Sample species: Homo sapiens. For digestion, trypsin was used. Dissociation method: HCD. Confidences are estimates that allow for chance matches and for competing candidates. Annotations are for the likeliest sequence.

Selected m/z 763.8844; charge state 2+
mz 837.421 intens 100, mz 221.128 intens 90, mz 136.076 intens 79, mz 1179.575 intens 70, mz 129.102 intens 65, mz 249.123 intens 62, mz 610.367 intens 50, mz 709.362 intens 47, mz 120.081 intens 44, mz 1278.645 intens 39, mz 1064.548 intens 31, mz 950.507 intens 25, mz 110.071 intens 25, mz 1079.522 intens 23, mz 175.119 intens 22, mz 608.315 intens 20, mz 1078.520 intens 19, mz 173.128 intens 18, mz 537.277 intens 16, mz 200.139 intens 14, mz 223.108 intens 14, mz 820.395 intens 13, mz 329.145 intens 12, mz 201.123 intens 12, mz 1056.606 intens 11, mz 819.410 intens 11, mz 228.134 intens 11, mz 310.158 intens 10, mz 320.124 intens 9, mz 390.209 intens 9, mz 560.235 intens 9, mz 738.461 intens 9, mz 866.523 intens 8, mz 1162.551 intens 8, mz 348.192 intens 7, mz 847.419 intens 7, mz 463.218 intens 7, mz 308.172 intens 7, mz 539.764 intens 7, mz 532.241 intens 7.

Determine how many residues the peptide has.
13 residues long.

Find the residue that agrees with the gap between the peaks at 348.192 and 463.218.
The gap amounts to 115.026; the matching residue is aspartate (D) at residue mass 115.027.

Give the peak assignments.
y1 (175.119), y3 (390.209), y4 (537.277), y5 (608.315), y6 (709.362), y7 (837.421), y8 (950.507), y9 (1064.548), y10 (1179.575), y11 (1278.645), b2 (249.123), b3 (348.192), b4 (463.218), y7-18 (819.410), y7-17 (820.395), y10-17 (1162.551), b5-17 (560.235), a2 (221.128), internal-NI-28 (200.139), internal-NI (228.134), internal-VDN (329.145), imm F (120.081)

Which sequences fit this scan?
TFVDNIQTAFNTR - 0.99

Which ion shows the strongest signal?
m/z 837.421: y7, the last 7 residues (QTAFNTR), charge 1+.

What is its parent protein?
Integrator complex subunit 1 (INTS1, Q8N201), residues 248 to 260.

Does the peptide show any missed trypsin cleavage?
Zero missed sites.

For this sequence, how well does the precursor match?
Using the theoretical m/z of 763.8835, one obtains an error of +1.1 ppm.